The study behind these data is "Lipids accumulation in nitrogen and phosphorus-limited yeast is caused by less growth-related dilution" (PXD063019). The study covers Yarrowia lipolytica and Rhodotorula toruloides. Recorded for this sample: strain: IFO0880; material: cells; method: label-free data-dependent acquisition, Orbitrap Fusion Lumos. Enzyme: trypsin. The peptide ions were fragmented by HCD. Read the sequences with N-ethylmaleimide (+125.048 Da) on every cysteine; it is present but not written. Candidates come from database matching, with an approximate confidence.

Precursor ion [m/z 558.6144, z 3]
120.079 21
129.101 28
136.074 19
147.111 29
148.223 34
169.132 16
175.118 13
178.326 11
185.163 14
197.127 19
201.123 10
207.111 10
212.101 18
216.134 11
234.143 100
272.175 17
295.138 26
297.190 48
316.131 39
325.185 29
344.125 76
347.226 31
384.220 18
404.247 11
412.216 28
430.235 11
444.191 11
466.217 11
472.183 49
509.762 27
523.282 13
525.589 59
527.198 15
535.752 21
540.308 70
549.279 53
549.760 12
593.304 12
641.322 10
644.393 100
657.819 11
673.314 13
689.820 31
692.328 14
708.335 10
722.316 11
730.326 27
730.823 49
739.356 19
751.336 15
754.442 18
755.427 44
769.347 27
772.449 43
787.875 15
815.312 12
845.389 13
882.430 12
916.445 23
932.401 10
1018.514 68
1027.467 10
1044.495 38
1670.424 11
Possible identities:
#1 VPVTM[Oxidation]LTAHDYPSAR, 90%
Modified residues: oxidation on M5 | Molecular formula: C73H116N20O23S | Theoretical neutral mass: 1672.8243 Da | Matched intensity: 17% | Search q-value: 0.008 | Source protein: 3-methyl-2-oxobutanoate hydroxymethyltransferase (FGENESH: predicted gene_1.69, A0A0K3C5U5) | Protein's organism: Rhodotorula toruloides | Observed mass: 1672.821 Da | Order taken from the database: T4-T7, P12-A14
Labelled peaks: 136.074 = imm(Y); 169.132 = a2; 175.118 = y1; 197.127 = b2; 207.111 = y4-NH3++; 430.235 = y4; 525.589 = y14+++; 593.304 = y5; 657.819 = y12-CH4SO++; 689.820 = y12++; 708.335 = y6; 739.356 = y13++; 787.875 = y14++; 845.389 = y7; 916.445 = y8